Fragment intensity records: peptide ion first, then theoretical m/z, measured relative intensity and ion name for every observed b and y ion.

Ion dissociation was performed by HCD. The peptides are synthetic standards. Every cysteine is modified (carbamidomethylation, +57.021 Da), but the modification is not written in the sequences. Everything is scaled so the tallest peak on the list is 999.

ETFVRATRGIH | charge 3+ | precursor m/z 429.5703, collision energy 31
> 156.077   666 "y1"
> 231.098   50 "b2"
> 241.645   6 "y4^2"
> 269.161   9 "y2"
> 292.169   18 "y5^2"
> 326.182   34 "y3"
> 327.688   65 "y6^2"
> 405.738   164 "y7^2"
> 455.272   278 "y8^2"
> 481.264   19 "b8^2"
> 482.283   17 "y4"
> 509.775   89 "b9^2"
> 528.807   999 "y9^2"
> 566.317   170 "b10^2"
> 579.331   676 "y10^2"
> 583.331   28 "y5"
> 654.368   40 "y6"

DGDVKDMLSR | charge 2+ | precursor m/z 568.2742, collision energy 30
> 173.056   117 "b2"
> 175.119   252 "y1"
> 262.151   42 "y2"
> 288.083   879 "b3"
> 375.202   216 "y6^2"
> 387.151   91 "b4"
> 424.737   743 "y7^2"
> 437.702   30 "b8^2"
> 482.250   132 "y8^2"
> 506.276   367 "y4"
> 510.761   679 "y9^2"
> 621.302   999 "y5"
> 630.273   110 "b6"
> 749.397   928 "y6"
> 848.466   155 "y7"
> 963.493   37 "y8"

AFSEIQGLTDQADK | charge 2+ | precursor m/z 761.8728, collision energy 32
> 147.113   119 "y1"
> 219.113   512 "b2"
> 262.140   151 "y2"
> 306.145   266 "b3"
> 333.177   175 "y3"
> 424.211   11 "y8^2"
> 435.187   250 "b4"
> 461.235   269 "y4"
> 488.241   31 "y9^2"
> 544.783   17 "y10^2"
> 548.271   63 "b5"
> 576.262   224 "y5"
> 676.330   18 "b6"
> 677.310   439 "y6"
> 790.394   143 "y7"
> 847.416   999 "y8"
> 975.474   319 "y9"
> 1088.558   280 "y10"
> 1217.601   73 "y11"
> 1304.633   179 "y12"

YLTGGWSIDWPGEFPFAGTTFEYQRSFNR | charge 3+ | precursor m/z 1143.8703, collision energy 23
> 175.119   51 "y1"
> 277.155   89 "b2"
> 378.202   40 "b3"
> 492.245   50 "b5"
> 678.325   153 "b6"
> 753.360   43 "y12^2"
> 765.357   62 "b7"
> 878.441   80 "b8"
> 910.939   174 "y15^2"
> 984.474   188 "y16^2"
> 993.468   134 "b9"
> 1077.506   123 "y18^2"
> 1126.032   999 "y19^2"
> 1179.547   111 "b10"
> 1219.072   341 "y20^2"
> 1276.585   467 "y21^2"
> 1276.600   467 "b11"
> 1333.127   145 "y22^2"
> 1333.621   167 "b12"
> 1376.643   347 "y23^2"
> 1469.683   74 "y24^2"
> 1577.228   82 "y27^2"

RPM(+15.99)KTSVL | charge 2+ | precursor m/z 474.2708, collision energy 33
> 132.102   999 "y1"
> 231.170   343 "y2"
> 254.161   289 "b2"
> 359.189   302 "b6^2"
> 401.197   291 "b3"
> 529.292   247 "b4"
> 630.339   418 "b5"
> 717.371   557 "b6"

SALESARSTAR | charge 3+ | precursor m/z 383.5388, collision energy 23
> 159.076   99 "b2"
> 175.119   9 "y1"
> 272.160   12 "b3"
> 295.672   2 "y5^2"
> 331.191   26 "y6^2"
> 347.204   1 "y3"
> 358.190   2 "b7^2"
> 374.707   118 "y7^2"
> 401.203   3 "b4"
> 434.236   5 "y4"
> 439.228   330 "y8^2"
> 495.770   999 "y9^2"
> 531.289   146 "y10^2"

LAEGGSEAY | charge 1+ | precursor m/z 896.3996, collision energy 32
> 182.081   469 "y1"
> 185.128   999 "b2"
> 253.118   464 "y2"
> 314.171   412 "b3"
> 371.193   159 "b4"
> 382.161   57 "y3"
> 428.214   144 "b5"
> 515.246   302 "b6"
> 583.236   76 "y6"
> 644.289   262 "b7"
> 712.278   88 "y7"
> 715.326   144 "b8"
> 783.316   35 "y8"